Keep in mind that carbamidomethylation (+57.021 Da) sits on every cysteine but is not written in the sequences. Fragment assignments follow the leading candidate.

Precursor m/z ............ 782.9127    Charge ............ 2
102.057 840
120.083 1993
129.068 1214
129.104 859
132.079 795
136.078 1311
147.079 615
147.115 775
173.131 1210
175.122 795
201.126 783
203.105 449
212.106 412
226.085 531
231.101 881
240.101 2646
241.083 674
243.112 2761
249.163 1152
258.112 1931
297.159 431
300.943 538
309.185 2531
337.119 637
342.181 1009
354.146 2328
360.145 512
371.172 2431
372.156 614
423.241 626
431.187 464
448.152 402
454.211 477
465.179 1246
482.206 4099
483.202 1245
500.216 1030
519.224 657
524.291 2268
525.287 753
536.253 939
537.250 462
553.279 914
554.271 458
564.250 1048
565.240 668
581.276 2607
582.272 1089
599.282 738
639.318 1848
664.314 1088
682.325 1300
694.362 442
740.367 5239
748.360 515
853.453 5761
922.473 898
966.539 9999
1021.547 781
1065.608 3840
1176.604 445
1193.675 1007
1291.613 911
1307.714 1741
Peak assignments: y1 175.122, y3 423.241, y4 524.291, y5 639.318, y6 740.367, y7 853.453, y8 966.539, y9 1065.608, y10 1193.675, y11 1307.714, b2 258.112, b3 372.156, b4 500.216, b5 599.282, b2-H2O 240.101, b2-NH3 241.083, b3-H2O 354.146, b4-H2O 482.206, b5-H2O 581.276, b6-H2O 694.362, a1 102.057, internal TT 203.105, internal QN 243.112, internal NQV 342.181, internal QNQ 371.172, imm(F) 120.083
Best match: EQNQVLLTDTTFR
Conf.: firm, 99%
Mods: none; Formula: C67H109N19O24; Calculated mass: 1563.7893 Da; Precursor mass error: +13.8 ppm; Explained intensity: 65%; Bond coverage: 10 of 12; Measured neutral mass: 1563.811 Da

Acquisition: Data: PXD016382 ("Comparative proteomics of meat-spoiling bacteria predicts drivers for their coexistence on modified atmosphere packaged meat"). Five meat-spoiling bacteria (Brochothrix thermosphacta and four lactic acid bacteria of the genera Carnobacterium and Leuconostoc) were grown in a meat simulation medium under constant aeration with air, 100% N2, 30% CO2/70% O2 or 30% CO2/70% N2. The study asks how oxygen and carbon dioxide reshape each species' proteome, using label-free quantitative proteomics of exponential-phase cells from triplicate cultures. Conditions of this sample: material: bacterial cells; medium: meat simulation medium; time: exponential growth phase. Protein digestion was performed with trypsin. For these measurements the instrument was Q Exactive HF-X and fragmentation was done by HCD.